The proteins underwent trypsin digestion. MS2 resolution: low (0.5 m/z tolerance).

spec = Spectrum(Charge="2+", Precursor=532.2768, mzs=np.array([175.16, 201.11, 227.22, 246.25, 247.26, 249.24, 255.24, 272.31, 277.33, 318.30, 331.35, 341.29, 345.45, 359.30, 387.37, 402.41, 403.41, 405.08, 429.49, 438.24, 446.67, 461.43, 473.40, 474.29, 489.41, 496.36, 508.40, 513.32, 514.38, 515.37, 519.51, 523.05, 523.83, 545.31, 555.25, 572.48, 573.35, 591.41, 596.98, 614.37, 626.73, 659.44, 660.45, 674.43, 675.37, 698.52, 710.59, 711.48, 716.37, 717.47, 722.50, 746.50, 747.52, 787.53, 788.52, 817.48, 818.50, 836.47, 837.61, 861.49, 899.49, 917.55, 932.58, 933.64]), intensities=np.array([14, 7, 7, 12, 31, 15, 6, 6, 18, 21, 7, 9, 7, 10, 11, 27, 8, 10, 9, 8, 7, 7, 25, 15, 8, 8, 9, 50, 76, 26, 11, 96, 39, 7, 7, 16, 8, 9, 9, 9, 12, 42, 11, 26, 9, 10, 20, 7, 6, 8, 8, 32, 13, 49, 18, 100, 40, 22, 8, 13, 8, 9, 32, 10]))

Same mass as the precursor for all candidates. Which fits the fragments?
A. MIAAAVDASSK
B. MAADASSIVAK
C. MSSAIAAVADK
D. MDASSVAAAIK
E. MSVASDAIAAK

Selected: D, MDASSVAAAIK.

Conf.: 0.99
Fragment assignments:
y3	331.35
y4	402.41
y5	473.40
y6	572.48
y7	659.44
y8	746.50
y9	817.48
y10	932.58
b2	247.26
b3	318.30
b4	405.08
b6	591.41
b10	917.55
b8-NH3	716.37
b10-H2O	899.49
p-H2O++	523.05
y4 isotope	403.41
y7 isotope	660.45
y8 isotope	747.52
y9 isotope	818.50
y10 isotope	933.64